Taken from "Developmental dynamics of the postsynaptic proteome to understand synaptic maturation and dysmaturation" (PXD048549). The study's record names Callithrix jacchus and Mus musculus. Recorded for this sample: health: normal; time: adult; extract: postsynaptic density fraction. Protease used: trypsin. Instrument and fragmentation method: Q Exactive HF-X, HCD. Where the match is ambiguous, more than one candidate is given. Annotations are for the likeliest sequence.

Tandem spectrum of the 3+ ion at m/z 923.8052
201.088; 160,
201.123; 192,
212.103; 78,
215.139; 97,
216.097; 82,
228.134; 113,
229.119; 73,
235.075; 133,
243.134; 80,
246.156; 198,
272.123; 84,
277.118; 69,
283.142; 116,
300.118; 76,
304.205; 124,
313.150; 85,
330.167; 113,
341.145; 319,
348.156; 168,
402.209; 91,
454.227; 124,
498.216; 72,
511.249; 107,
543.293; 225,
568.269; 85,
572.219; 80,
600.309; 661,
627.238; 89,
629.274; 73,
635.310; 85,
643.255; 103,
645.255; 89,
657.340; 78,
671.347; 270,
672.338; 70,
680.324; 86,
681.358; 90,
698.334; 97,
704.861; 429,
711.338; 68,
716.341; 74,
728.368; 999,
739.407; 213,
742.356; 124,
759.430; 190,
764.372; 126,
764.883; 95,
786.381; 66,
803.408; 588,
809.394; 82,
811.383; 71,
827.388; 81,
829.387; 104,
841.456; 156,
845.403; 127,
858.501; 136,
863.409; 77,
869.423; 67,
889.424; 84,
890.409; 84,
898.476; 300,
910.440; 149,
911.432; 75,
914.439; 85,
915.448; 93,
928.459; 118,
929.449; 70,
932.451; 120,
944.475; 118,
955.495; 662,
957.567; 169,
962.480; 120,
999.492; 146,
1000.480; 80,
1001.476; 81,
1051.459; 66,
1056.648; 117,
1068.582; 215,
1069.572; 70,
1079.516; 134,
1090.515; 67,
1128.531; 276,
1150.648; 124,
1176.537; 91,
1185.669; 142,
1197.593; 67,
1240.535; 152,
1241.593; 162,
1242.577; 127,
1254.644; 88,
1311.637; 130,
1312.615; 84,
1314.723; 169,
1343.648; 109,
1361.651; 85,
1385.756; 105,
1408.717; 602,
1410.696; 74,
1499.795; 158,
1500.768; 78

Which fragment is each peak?
201.088 = int. AE; 201.123 = b2; 212.103 = int. PGG; 215.139 = int. IE-CO; 228.134 = int. VGA; 229.119 = int. LD; 243.134 = int. IE; 246.156 = y2; 272.123 = int. AAE; 283.142 = int. APGG; 330.167 = b3; 341.145 = int. PGGE; 454.227 = int. PGGEL; 511.249 = int. PGGELG; 543.293 = y5; 600.309 = y6; 671.347 = y7; 698.334 = b7-H2O; 704.861 = y16^2; 711.338 = y8-NH3; 716.341 = b7; 728.368 = y8; 841.456 = y9; 845.403 = b8-H2O; 863.409 = b8; 898.476 = y10; 944.475 = b9-H2O; 955.495 = y11; 962.480 = b9; 1068.582 = y12; 1254.644 = y14; 1343.648 = b14-H2O; 1361.651 = b14; 1408.717 = y16

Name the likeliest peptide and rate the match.
SIELDGTFVGAAEAPGGELGGLGAGPAEAR - 90%

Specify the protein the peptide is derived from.
Sodium/calcium exchanger 2 (SLC8A2, U3C5X0, Callithrix jacchus), residues 279 to 308.

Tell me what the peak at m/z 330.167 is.
Identity of m/z 330.167: b3 - the first 3 residues (SIE), charge 1+.

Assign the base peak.
The ion y8 gives the peak at m/z 728.368; it corresponds to the last 8 residues (GAGPAEAR), charge 1+.

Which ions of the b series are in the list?
b2, b3, b7, b8, b9 and b14.